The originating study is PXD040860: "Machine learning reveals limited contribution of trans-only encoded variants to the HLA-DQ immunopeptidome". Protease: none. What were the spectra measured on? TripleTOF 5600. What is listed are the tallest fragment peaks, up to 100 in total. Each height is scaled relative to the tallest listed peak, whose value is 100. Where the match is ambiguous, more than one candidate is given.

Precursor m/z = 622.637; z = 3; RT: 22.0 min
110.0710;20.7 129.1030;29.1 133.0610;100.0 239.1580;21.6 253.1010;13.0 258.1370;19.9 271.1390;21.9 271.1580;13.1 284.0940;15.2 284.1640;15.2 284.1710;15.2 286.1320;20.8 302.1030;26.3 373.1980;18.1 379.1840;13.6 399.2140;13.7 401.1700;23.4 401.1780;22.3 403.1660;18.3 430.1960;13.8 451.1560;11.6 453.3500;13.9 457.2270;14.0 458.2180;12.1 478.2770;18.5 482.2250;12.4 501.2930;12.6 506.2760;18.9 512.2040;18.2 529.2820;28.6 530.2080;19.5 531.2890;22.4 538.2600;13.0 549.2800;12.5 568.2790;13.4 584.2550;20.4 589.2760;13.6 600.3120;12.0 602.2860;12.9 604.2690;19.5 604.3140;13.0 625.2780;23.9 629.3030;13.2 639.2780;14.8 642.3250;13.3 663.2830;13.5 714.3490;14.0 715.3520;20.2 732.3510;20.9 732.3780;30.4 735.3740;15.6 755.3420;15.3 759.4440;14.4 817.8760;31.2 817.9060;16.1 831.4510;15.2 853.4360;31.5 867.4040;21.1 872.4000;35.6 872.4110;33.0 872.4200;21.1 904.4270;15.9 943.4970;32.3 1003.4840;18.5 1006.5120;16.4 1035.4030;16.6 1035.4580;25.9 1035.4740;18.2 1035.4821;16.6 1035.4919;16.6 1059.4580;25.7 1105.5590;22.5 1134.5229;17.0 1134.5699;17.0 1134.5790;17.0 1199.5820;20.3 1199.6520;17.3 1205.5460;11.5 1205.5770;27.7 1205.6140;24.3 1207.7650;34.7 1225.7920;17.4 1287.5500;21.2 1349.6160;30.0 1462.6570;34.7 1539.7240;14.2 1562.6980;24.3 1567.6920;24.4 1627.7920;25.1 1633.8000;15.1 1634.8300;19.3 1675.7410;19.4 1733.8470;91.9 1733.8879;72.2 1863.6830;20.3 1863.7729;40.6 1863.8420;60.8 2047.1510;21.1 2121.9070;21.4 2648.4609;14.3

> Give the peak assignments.
133.0610 y1 +N, 732.3510 y7, 831.4510 y8 +V, 286.1320 b3 +GDL, 401.1700 b4 +D, 530.2080 b5 +E, 379.1840 b7++ +VK, 872.4000 b8 +D, 1035.4580 b9 +Y, 1134.5229 b10 +V, 1205.5770 b11 +A, 817.8760 b15++, 1733.8470 b16 +V, 867.4040 b16++, 714.3490 y7-H2O, 715.3520 y7-NH3, 1562.6980 y14-H2O, 512.2040 b5-H2O, 258.1370 a3, 302.1030 int GED, 430.1960 int KGED, 457.2270 int LDEV

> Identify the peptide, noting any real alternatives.
GDLDEVKDYVAKGEDVN - very high